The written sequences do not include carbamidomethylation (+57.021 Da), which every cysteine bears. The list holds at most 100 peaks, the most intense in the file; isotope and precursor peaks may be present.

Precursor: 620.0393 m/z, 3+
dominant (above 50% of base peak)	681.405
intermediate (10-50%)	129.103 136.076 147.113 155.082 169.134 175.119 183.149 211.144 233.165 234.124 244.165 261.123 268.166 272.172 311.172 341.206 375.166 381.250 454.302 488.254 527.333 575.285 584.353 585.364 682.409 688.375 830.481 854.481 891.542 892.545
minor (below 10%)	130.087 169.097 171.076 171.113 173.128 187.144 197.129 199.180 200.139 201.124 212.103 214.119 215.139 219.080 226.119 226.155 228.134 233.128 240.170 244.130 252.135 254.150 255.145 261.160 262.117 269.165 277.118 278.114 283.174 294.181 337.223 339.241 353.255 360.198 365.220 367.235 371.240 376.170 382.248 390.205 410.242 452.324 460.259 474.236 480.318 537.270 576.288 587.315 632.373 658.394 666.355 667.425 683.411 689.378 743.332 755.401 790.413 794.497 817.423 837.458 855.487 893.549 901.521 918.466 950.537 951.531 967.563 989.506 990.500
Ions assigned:
| m/z | ion |
|---|---|
| 175.119 | y1 +R |
| 272.172 | y2 +P |
| 371.240 | y3 +V |
| 527.333 | y5 +GV |
| 584.353 | y6 +G |
| 681.405 | y7 +P |
| 341.206 | y7 2+ |
| 794.497 | y8 +L |
| 891.542 | y9 +P |
| 155.082 | b2 +GP |
| 268.166 | b3 +L |
| 381.250 | b4 +I |
| 480.318 | b5 +V |
| 854.481 | b8 +PYN |
| 967.563 | b9 +L |
| 255.145 | y2-NH3 |
| 837.458 | b8-NH3 |
| 950.537 | b9-NH3 |
| 240.170 | a3 |
| 353.255 | a4 |
| 452.324 | a5 |
| 212.103 | int. PGG |
| 214.119 | int. GGV |
| 311.172 | int. PGGV |
| 365.220 | int. PLPG |
| 375.166 | int. PYN |
| 410.242 | int. PGGVV |
| 474.236 | int. VPYN |
| 488.254 | int. PYNL |
| 683.411 | int. PLIVPY |
| 136.076 | Imm-Y |
| 376.170 | int. PYN isotope |
| 682.409 | y7 isotope |
| 855.487 | b8 isotope |
| 892.545 | y9 isotope |
| 893.549 | y9 2nd isotope |
| 951.531 | b9-NH3 isotope |
Top hit: GPLIVPYNLPLPGGVVPR
Estimated probability: 0.99
Modified residues: none
Calculated monoisotopic mass: 1857.0876 Da
Error: +4.5 ppm
Explained intensity: 55%
Bonds covered: 13 of 17
Protein's organism: Homo sapiens
Order taken from the database: G1-P2, P6-N8, G14-V15

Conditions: The sample material stems from Homo sapiens. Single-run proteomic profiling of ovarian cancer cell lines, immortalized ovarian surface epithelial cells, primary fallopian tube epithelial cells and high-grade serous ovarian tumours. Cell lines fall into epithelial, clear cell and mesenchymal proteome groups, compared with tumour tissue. The technique used to fragment the peptides was HCD.